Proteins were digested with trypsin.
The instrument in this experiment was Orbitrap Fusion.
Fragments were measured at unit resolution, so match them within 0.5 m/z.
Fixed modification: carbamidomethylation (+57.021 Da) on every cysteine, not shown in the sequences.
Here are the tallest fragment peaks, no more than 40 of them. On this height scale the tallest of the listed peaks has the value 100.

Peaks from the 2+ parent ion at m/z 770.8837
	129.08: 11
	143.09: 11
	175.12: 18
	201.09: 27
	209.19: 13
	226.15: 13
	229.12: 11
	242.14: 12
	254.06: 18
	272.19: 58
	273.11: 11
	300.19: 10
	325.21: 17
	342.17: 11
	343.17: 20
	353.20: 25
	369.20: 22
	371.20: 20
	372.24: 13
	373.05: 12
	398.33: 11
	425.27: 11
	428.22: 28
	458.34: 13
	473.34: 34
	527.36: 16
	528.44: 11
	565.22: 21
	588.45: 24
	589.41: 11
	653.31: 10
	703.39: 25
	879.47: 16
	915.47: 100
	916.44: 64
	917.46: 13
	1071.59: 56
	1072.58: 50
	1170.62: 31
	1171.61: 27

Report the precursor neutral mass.
1539.753 Da, obtained as 2 × (m/z − 1.00728).

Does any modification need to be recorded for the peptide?
Modifications to report: none.

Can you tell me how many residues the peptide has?
Residue count: 15.

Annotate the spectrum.
ion	m/z
y1	175.12
y4	473.34
y5	588.45
y6	703.39
y8	915.47
y8(2+)	458.34
y10	1071.59
y11	1170.62
b2	201.09
b3	272.19
b4	371.20
b6	527.36
y3-18	342.17
b4-18	353.20
a4 or y3-17	343.17
y5 isotope	589.41
y8 isotope	916.44
y11 isotope	1171.61

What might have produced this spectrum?
EAAVVGVPDDDLGQR, 0.99